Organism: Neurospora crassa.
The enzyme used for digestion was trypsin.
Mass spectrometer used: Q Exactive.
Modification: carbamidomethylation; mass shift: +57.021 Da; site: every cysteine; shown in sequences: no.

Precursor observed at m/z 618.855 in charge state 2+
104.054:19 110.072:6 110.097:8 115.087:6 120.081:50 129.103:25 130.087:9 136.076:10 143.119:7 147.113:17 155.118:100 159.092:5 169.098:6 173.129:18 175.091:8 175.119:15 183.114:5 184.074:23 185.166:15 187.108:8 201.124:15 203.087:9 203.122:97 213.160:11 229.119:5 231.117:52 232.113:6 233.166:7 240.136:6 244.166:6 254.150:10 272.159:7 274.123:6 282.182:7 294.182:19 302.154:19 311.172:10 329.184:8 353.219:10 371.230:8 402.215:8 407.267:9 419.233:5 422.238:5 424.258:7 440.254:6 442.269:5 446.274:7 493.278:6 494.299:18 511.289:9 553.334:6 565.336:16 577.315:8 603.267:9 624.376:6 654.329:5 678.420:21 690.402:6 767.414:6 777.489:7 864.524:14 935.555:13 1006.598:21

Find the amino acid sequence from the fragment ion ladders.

A neutral mass of 1235.695 Da follows from the precursor at m/z 618.855 with charge 2+.

Reading the y ions from the C-terminus, with water plus a proton (19.018) as the start:
y1 147.113: +128.095 = K
y2 294.182: +147.069 = F
y3 407.267: +113.085 = L/I
y4 494.299: +87.032 = S
y5 565.336: +71.037 = A
y6 678.420: +113.084 = L/I
y7 777.489: +99.069 = V
y8 864.524: +87.035 = S
y9 935.555: +71.031 = A
y10 1006.598: +71.043 = A
Interval from the last y ion to the full peptide (MH+): 230.10 = tentatively E + T, or M + V, order unknown

b series, read from the N-terminus, starting from a proton (1.007):
b2 231.117: +230.110 = tentatively E + T, or M + V, order unknown
b3 302.154: +71.037 = A

Partial sequence: {230.110}AASVLASLFK. Read L as L or I.

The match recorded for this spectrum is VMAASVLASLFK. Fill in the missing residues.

VM accounts for the 230.110 gap (calc. 230.109).
Total: 1235.695 Da calculated, 1235.695 Da from the precursor.

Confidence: 99%
Labelled peaks:
* 203.12 = a2
* 231.12 = b2
* 120.08 = Imm-F
* 129.10 = y1-H2O
* 1006.60 = y10
* 678.42 = y6
* 294.18 = y2
* 104.05 = Imm-M
* 302.15 = b3
* 173.13 = internal SL-CO
* 494.30 = y4
* 147.11 = y1
* 565.34 = y5
* 185.17 = internal VL-CO
* 201.12 = internal SL
* 864.52 = y8
* 935.56 = y9
* 213.16 = internal VL
* 254.15 = internal LAS-H2O
* 130.09 = y1-NH3
* 203.09 = internal MA
* 407.27 = y3
* 175.09 = internal MA-CO
* 329.18 = internal AASV
* 187.11 = internal SV
* 371.23 = internal ASVL
* 777.49 = y7
* 272.16 = internal LAS
* 274.12 = internal MAA
* 169.10 = internal SV-H2O
* 183.11 = internal SL-H2O
* 419.23 = internal ASLF